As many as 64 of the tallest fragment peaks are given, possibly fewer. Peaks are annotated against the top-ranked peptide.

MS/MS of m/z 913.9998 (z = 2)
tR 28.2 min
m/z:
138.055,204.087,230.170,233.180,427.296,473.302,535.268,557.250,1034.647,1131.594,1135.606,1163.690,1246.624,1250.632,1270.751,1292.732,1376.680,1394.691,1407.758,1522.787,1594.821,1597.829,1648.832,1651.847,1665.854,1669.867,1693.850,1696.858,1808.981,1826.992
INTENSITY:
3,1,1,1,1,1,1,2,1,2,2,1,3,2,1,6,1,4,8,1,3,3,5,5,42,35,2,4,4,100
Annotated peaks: 1826.992 -> parent | 1407.758 -> y6 | 1292.732 -> y5 | 1034.647 -> y3 | 1376.680 -> b6 | 535.268 -> b2 | 1163.690 -> y4
Rank 1: [+304.2071]-DDEEK[+304.2071]EK[+304.2071] with a sodium ion in place of a proton (+21.982 Da); the site is not settled (confidence 0.40)

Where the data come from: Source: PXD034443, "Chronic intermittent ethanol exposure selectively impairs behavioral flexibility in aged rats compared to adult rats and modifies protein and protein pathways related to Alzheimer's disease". Sample source (organism): Rattus norvegicus. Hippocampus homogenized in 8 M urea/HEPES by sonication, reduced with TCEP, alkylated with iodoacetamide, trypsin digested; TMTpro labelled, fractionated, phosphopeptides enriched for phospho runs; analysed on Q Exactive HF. The sample: material: hippocampus; time: aged (70 weeks old at start); tmt mix: ethanol gavage and water gavage rats; fraction: 15. The digest was prepared with trypsin. Spectra from Q Exactive HF.